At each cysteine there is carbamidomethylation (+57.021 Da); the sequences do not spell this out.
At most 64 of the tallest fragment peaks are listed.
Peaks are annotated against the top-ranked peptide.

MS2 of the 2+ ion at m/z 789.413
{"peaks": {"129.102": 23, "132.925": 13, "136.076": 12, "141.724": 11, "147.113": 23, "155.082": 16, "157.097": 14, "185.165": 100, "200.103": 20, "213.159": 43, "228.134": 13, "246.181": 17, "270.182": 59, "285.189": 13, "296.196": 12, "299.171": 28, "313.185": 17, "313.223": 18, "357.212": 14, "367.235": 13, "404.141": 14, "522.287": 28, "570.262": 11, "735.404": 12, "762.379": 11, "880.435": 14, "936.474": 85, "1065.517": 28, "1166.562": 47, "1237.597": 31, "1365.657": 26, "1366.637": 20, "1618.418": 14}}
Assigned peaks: 129.10 [y1-H2O] | 147.11 [y1] | 157.10 [int. VG] | 185.17 [a2] | 200.10 [int. GAA] | 213.16 [b2] | 228.13 [int. VGA] | 246.18 [y2] | 270.18 [b3] | 299.17 [int. VGAA] | 357.21 [y3-H2O] | 522.29 [y4] | 735.40 [y6] | 936.47 [y9] | 1065.52 [y10] | 1166.56 [y11] | 1237.60 [y12] | 1365.66 [y14]
Putative peptide: LVGAATEGGSNVFEVK [0.99]
Molecular formula: C69H112N18O24
Calculated mass: 1576.8097 Da
Intensity explained: 74%
Protein: Aspartate--tRNA ligase, cytoplasmic (ASPBRDRAFT_123323, A0A1L9ULU7)
Protein positions: 272-287
Species: Aspergillus brasiliensis
Measured neutral mass: 1576.811 Da

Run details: The biological material was derived from Aspergillus brasiliensis CBS 101740. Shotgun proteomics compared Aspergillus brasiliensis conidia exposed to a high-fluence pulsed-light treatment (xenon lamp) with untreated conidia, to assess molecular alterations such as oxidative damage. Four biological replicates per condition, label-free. Sample conditions: strain: CBS 101740; material: conidia; treatment: pulsed light; dose: 1.24 J/cm2. Protein cleavage by trypsin. The instrument used was Q Exactive HF.